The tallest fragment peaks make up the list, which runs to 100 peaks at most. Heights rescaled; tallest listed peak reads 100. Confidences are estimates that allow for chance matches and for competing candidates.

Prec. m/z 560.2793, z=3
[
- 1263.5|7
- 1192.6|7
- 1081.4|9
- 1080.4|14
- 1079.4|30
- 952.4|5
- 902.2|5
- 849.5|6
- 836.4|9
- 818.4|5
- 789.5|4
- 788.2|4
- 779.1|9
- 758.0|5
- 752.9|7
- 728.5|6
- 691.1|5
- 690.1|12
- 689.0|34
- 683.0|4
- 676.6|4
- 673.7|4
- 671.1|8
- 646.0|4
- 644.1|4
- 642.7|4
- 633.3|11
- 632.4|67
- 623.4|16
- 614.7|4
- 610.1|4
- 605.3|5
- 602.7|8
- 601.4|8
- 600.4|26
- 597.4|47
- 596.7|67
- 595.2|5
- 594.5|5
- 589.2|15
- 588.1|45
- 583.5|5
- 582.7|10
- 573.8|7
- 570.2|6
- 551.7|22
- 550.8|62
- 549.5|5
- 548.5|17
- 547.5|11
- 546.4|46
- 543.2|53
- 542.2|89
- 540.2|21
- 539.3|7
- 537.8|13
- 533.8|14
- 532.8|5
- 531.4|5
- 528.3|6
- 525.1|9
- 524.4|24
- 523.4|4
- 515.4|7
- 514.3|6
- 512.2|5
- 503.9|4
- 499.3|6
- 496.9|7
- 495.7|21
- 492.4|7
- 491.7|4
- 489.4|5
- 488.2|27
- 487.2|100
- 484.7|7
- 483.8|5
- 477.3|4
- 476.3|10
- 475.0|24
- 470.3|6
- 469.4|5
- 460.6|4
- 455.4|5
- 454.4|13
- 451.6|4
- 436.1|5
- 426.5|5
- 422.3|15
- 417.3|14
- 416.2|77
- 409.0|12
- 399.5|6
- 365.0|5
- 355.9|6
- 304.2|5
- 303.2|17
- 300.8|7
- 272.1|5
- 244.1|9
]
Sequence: AGGEC(cam)LTFDQLALQR (0.99)
Modifications: carbamidomethylation on C5; Calculated mass: 1677.8145 Da; Precursor mass error: +1.0 ppm; Matched intensity: 51%; Backbone bonds with an ion: 10 of 14; Species: Chlamydomonas reinhardtii; Precursor neutral mass: 1677.816 Da; Order not shown by the fragments: A1-E4, Q14-R15
Peak identities: 244.1 is y4(2+), 303.2 is y2, 416.2 is y3, 417.3 is y3+i, 422.3 is y7(2+), 475.0 is b5, 476.3 is b9(2+), 487.2 is y4, 488.2 is y4+i, 495.7 is y8(2+), 540.2 is b10(2+), 546.4 is y9(2+), 570.2 is b6-H2O, 588.1 is b6, 589.2 is b6+i, 596.7 is b11(2+), 600.4 is y5, 601.4 is y5+i, 623.4 is b12-H2O(2+), 632.4 is b12(2+), 683.0 is y11(2+), 689.0 is b13(2+), 728.5 is y6, 836.4 is b8, 1079.4 is b10, 1080.4 is b10+i, 1192.6 is b11, 1263.5 is b12

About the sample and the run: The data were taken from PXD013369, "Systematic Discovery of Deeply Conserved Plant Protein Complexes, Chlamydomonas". Species of origin: Chlamydomonas reinhardtii. The enzyme used for digestion was trypsin. The fragment scans are low resolution (about ±0.5 m/z).